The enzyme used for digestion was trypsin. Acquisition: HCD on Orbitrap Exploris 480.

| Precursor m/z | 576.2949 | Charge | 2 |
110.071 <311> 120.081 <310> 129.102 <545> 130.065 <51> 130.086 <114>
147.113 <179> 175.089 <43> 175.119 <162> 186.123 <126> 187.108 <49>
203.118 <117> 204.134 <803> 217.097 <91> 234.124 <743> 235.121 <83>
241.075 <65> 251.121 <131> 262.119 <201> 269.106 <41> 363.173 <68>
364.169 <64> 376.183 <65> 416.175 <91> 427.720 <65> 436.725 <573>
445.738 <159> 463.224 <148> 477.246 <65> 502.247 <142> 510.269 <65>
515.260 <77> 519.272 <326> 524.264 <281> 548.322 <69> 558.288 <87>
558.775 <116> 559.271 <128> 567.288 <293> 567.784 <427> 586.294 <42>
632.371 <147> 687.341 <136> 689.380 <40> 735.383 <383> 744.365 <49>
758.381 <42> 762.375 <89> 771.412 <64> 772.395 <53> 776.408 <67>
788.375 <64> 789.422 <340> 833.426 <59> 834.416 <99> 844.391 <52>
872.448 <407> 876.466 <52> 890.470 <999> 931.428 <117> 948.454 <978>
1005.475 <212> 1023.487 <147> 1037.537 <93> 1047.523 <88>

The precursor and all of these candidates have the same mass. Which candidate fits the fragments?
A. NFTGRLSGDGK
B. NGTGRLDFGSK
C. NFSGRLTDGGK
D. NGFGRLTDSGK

Choice A (NFTGRLSGDGK). The matched b and y ions number 13 for A, 4 for B, 11 for C and 6 for D.

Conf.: 99%
Interpreted peaks:
| m/z | ion |
|---|---|
| 120.081 | imm F |
| 129.102 | y(1)-H2O |
| 130.086 | y(1)-NH3 |
| 147.113 | y(1) |
| 186.123 | y(2)-H2O |
| 187.108 | y(2)-NH3 |
| 204.134 | y(2) |
| 234.124 | a(2) |
| 262.119 | b(2) |
| 376.183 | y(4) |
| 445.738 | y(9)^2+ |
| 510.269 | y(10)-H2O^2+ |
| 519.272 | y(10)^2+ |
| 567.288 | p-H2O^2+ |
| 567.784 | p-NH3^2+ |
| 771.412 | y(8)-H2O |
| 772.395 | y(8)-NH3 |
| 776.408 | b(7) |
| 789.422 | y(8) |
| 833.426 | b(8) |
| 890.470 | y(9) |
| 931.428 | b(9)-NH3 |
| 948.454 | b(9) |
| 1005.475 | b(10) |
| 1037.537 | y(10) |